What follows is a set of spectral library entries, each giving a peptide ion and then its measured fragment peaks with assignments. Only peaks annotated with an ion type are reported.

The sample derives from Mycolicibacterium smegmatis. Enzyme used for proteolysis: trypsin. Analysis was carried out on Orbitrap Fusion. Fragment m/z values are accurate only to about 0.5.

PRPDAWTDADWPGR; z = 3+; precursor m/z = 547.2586
159.13 100 imm W
175.10 53 y1
215.13 24 y2-NH3
232.16 13 y2
254.15 32 b2
312.13 32 y3-NH3
329.18 75 y3
466.20 52 b4
467.19 19 b4 isotope
470.37 18 b8++
515.31 95 y4
516.26 34 y4 isotope
537.36 48 b5
630.33 83 y5
631.34 19 y5 isotope
695.36 16 a6
701.33 33 y6
723.37 33 b6
816.42 35 y7
1125.49 15 b10
Confidence in the match: 99%

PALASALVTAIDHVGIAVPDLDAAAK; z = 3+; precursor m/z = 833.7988
129.18 22 y1-H2O
141.12 50 a2
147.12 14 y1
169.04 100 b2
200.18 13 y2-H2O
218.19 25 y2
282.17 70 b3
353.29 26 b4
360.17 21 y4
440.42 13 b5
475.20 12 y5
511.38 14 b6
588.41 20 y6
593.33 14 y18+++
689.31 30 y14++
800.52 63 y8
801.44 32 y8 isotope
889.21 17 y18++
899.54 19 y9
970.44 13 y10
995.52 16 y20++
1140.65 20 y12
1141.65 25 b24++
Confidence in the match: 98%

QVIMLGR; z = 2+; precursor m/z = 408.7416
157.05 14 y1-H2O
175.14 51 y1
200.17 37 a2
210.18 30 b2-H2O
215.15 21 y2-NH3
228.13 7 b2
232.13 27 y2
323.21 8 b3-H2O
324.19 11 b3-NH3
345.24 38 y3
476.30 79 y4
477.24 15 y4 isotope
572.35 5 y5-NH3
589.37 100 y5
590.32 22 y5 isotope
688.40 5 y6
Confidence in the match: 99%